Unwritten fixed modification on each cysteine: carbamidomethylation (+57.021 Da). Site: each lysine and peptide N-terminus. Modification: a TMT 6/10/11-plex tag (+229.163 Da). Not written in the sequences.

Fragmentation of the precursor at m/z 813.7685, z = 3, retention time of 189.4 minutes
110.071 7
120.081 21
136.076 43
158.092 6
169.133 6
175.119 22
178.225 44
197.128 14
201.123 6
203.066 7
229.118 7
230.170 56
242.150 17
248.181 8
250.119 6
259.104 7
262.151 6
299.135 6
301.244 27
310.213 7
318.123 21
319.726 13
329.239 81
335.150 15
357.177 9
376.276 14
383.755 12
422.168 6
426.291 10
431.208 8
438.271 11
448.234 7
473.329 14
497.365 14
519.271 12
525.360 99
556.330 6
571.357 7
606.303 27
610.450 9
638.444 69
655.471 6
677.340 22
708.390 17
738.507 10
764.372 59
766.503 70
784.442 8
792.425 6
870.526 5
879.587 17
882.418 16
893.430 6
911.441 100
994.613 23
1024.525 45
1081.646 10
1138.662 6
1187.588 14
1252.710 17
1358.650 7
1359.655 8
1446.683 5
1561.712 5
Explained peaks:
175.119: y1 +R
335.150: y2 +C
448.234: y3 +I
519.271: y4 +A
606.303: y5 +S
677.340: y6 +A
764.372: y7 +S
911.441: y8 +F
1024.525: y9 +L
1187.588: y10 +Y
1358.650: y12 +GN
329.239: b1 +V
426.291: b2 +P
525.360: b3 +V
638.444: b4 +L
766.503: b5 +Q
879.587: b6 +L
994.613: b7 +D
1081.646: b8 +S
1138.662: b9 +G
1252.710: b10 +N
158.092: y1-NH3
318.123: y2-NH3
431.208: y3-NH3
893.430: y8-H2O
301.244: a1
497.365: a3
610.450: a4
738.507: a5
169.133: internal-PV-CO
197.128: internal-PV
201.123: internal-LD-CO
203.066: internal-DS
229.118: internal-LD
242.150: internal-LQ
259.104: internal-SGN
310.213: internal-PVL
357.177: internal-QLD
422.168: internal-SGNY
438.271: internal-PVLQ
120.081: immonium F
136.076: immonium Y
230.170: tag ion
1359.655: y12 isotope
Proposed peptides:
  VPVLQLDSGNYLFSASAICR: very strong
Modified residues: only the fixed ones
Calculated monoisotopic mass: 2438.2831 Da
Matched intensity: 83%
Cleavages seen: 19 of 19
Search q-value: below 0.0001
Source protein: Methionine--tRNA ligase, cytoplasmic (Mars1, Q68FL6)
Observed mass: 2438.284 Da
Stretches of unproven order: none

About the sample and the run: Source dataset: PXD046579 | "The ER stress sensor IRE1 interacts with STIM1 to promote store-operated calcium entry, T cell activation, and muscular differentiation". The sample originates from Mus musculus. Sample details: strain: mouse embryonic fibroblasts; material: cells; medium: 25 mM glucose medium; extract: Fe-NTA phosphopeptide enrichment; mixed genotypes: IRE1 knockout and IRE1 knockout with IRE1-HA re-expression. The proteins had been digested by trypsin. Mass spectrometer Orbitrap Fusion Lumos, fragmentation HCD.